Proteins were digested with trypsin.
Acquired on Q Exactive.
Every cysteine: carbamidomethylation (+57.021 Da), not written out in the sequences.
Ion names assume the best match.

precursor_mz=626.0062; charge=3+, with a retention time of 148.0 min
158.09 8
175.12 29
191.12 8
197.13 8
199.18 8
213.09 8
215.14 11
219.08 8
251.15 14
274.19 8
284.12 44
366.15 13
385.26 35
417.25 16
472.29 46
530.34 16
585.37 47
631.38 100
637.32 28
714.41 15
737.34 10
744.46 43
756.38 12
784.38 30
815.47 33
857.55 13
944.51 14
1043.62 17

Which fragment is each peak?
[(175.12, "y1+"), (417.25, "y3+"), (530.34, "y4+"), (631.38, "y5+"), (744.46, "y6+"), (857.55, "y7+"), (366.15, "b3+"), (158.09, "y1-NH3+"), (191.12, "a2+"), (197.13, "internal-IT-H2O"), (215.14, "internal-IT"), (219.08, "internal-M(ox)A"), (284.12, "internal-PGE")]

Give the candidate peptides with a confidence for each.
1) AFM(ox)AADLPGELITLLER [probable, 90%]

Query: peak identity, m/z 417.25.
m/z 417.25, ion y3+, the last 3 residues (LER), charge 1+.

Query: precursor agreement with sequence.
The error is +8.3 ppm relative to the theoretical m/z of 626.0010.